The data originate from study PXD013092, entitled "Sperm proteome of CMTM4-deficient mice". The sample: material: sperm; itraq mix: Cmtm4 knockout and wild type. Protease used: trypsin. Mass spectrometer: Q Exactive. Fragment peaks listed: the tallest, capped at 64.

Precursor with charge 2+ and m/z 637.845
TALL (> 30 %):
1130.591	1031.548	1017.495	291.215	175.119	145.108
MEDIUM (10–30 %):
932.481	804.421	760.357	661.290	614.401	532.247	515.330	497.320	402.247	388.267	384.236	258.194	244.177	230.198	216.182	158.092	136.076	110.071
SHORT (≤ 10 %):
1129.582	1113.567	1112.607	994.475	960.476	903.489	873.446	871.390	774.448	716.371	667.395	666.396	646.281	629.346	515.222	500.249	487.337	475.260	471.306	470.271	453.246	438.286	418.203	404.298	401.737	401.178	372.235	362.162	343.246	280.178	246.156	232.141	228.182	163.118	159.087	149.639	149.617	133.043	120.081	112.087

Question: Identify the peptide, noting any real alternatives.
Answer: [iTRAQ4plex]-LGSLVENNER
Confidence: secure, 99%

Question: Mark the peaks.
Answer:
175.119	y1+
418.203	y3+
532.247	y4+
661.290	y5+
760.357	y6+
873.446	y7+
960.476	y8+
1017.495	y9+
258.194	b1+
402.247	b3+
515.330	b4+
614.401	b5+
158.092	y1-NH3+
401.178	y3-NH3+
515.222	y4-NH3+
500.249	y9-H2O++
384.236	b3-H2O+
497.320	b4-H2O+
230.198	a1+
487.337	a4+
112.087	Imm-R-NH3
145.108	intact tag

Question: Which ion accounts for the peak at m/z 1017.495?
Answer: The signal at m/z 1017.495 corresponds to y9+, namely the last 9 residues (GSLVENNER), charge 1+.

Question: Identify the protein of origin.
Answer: Eukaryotic translation initiation factor 3 subunit C (Eif3c, Q8R1B4), residues 861 to 870.

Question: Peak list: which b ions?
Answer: b1, b3, b4 and b5.

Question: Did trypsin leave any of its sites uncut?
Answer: Missed sites: 0.